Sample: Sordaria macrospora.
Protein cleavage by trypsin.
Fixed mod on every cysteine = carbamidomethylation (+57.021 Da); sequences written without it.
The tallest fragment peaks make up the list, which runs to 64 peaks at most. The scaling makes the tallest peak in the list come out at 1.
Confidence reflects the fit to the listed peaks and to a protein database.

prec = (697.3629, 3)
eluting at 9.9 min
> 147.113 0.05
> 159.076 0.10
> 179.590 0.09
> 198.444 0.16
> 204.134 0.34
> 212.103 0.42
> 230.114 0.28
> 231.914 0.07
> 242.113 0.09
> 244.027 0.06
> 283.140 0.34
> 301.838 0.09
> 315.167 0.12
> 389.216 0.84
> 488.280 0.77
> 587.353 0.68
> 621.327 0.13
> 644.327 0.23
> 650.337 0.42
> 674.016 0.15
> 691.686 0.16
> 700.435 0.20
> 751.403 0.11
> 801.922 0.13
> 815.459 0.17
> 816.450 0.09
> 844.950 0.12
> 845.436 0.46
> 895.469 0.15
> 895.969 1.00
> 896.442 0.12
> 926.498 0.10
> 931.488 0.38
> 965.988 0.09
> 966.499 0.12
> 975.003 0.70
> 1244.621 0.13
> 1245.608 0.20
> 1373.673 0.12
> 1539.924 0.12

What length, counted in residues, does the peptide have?
Number of residues: 21.

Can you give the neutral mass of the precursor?
2089.067 Da, found by subtracting 1.00728 from the m/z and multiplying the difference by 3.

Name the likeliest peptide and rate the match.
AASATSTKKDGEQDLVVGQGK (high, 99%)

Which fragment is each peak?
y1 147.113
y2 204.134
y4 389.216
y5 488.280
y6 587.353
y7 700.435
y8 815.459
y12 1244.621
y16^2 844.950
y17^2 895.469
b3 230.114
y3-NH3 315.167
y9-NH3 926.498
y19-NH3^2 965.988
b3-H2O 212.103
b4-H2O 283.140
parent-NH3^3 691.686
internal-AS 159.076